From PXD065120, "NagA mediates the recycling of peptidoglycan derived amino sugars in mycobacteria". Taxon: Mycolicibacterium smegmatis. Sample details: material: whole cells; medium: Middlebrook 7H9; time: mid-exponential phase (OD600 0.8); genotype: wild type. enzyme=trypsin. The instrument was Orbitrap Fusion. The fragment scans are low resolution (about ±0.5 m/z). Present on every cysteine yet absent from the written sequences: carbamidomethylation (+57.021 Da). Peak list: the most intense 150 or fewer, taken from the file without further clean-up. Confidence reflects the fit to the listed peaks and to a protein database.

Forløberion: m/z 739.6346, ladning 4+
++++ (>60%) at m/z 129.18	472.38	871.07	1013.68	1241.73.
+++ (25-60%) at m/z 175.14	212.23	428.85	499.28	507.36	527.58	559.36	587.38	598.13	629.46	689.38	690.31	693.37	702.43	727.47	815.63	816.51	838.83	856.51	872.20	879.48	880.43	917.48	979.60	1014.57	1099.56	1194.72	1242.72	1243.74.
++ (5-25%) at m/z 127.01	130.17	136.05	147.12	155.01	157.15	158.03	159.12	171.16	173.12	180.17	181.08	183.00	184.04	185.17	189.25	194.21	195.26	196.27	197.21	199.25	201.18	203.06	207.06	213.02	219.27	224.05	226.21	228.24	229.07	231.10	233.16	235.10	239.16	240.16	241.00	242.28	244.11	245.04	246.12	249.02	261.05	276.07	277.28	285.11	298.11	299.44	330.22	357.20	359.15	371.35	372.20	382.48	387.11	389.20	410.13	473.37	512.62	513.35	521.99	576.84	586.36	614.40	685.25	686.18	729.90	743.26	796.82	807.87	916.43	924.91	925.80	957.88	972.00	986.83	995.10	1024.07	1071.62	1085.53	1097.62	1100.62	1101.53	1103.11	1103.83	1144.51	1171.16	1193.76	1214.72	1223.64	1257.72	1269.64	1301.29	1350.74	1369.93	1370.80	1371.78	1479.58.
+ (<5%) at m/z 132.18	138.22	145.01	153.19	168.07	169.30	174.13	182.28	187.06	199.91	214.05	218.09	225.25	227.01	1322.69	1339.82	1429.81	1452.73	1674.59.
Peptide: IDKGLAEEADGVQLM[Oxidation]KPMPTLDDLLAR, 60%; or IDKGLAEEADGVQLMKPM[Oxidation]PTLDDLLAR, 35%
Protein's organism: Mycolicibacterium smegmatis; Neutral mass: 2954.509 Da
Labelled peaks (best match): y9 (1013.68); y11 (1241.73); y4 (472.38); y6 (702.43); y14^2+ or y7 (815.63); b7 (727.47); y9^2+ (507.36); y15^2+ (879.48); y5 (587.38); b11 (1099.56); b8 (856.51); y9 iso1 (1014.57); b8^2+ (428.85); y1 (175.14); b10^2+ (521.99); b3 (357.20); y17^2+ (957.88); b11 iso1 (1100.62); b18^2+ (972.00); y8 (916.43); y4 iso1 (473.37); y3^2+ (180.17); a2 (201.18); y2-H2O (228.24); y1-H2O (157.15); y12 (1369.93); y12 iso1 (1370.80)